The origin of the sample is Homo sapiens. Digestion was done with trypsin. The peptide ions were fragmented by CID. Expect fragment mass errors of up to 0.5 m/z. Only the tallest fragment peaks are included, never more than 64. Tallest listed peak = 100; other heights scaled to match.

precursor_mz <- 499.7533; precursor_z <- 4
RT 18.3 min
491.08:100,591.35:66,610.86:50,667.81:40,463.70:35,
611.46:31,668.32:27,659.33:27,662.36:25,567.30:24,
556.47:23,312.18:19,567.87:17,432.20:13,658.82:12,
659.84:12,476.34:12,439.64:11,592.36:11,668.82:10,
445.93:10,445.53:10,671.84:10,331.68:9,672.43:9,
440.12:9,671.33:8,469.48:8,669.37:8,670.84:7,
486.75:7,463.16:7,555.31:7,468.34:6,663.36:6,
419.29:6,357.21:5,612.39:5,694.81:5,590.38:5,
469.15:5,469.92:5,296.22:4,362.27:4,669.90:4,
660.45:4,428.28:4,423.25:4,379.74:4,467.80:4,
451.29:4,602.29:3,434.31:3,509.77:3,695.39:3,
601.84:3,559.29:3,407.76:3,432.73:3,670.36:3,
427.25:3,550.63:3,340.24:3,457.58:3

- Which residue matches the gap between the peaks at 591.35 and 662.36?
  The gap equals 71.01 and corresponds to alanine (A), which has a residue mass of 71.04.

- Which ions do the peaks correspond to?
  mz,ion
312.18,y2
427.25,y3
555.31,y4
668.32,y5
567.30,y9 2+
610.86,y10 2+
667.81,y11 2+
445.93,y11 3+
362.27,b1
419.29,b2
476.34,b3
591.35,b4
662.36,b5
592.36,b4 13C
663.36,b5 13C

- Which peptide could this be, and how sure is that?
  1. (tmtpro)-GGGDANSDRPPLQDHR - 99%

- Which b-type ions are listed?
  b1, b2, b3, b4 and b5.

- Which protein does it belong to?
  RNA polymerase II-associated protein 1 (RPAP1, Q9BWH6), residues 39 to 54.

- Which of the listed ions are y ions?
  y2, y3, y4, y5, y9, y10 and y11.